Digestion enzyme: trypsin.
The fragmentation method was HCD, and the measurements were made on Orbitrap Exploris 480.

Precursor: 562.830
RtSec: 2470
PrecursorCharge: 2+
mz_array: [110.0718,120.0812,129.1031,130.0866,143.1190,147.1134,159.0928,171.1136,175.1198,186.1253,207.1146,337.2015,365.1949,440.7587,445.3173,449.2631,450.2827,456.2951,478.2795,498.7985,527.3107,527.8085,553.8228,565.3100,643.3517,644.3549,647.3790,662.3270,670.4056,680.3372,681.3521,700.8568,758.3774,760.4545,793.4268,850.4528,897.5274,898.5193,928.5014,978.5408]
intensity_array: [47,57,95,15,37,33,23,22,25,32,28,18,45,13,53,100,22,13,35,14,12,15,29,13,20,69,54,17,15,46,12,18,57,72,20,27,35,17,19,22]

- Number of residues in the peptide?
  Length: 11 residues.

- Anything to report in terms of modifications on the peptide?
  No.

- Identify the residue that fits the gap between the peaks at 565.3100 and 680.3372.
  The interval measures 115.0272 and matches aspartate (D), residue mass 115.0269.

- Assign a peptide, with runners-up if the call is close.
  - AGVHLSDLGKK: 99%

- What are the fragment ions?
  110.0718: immonium H, 129.1031: y1-H2O, 130.0866: y1-NH3, 143.1190: int LG-CO, 147.1134: y1, 171.1136: int LG, 186.1253: int GK, 337.2015: a4, 365.1949: b4, 445.3173: y4, 449.2631: y8^2, 450.2827: a5, 478.2795: b5, 498.7985: y9^2, 527.3107: y10^2, 527.8085: y10^2 M+1, 553.8228: precursor-H2O^2, 565.3100: b6, 647.3790: y6, 662.3270: b7-H2O, 680.3372: b7, 760.4545: y7, 793.4268: b8, 850.4528: b9, 897.5274: y8, 978.5408: b10

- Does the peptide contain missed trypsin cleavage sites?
  Yes: after K10 (1 in all).

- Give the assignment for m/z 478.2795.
  m/z 478.2795 = b5; the first 5 residues (AGVHL), charge 1+.

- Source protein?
  Uncharacterized protein (C3Y92_01315, A0A4P6HLI5, Solidesulfovibrio carbinolicus), residues 129 to 139 (not unique: other genes encoding it, 1).

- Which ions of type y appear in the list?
  y1, y4, y6, y7, y8, y9 and y10.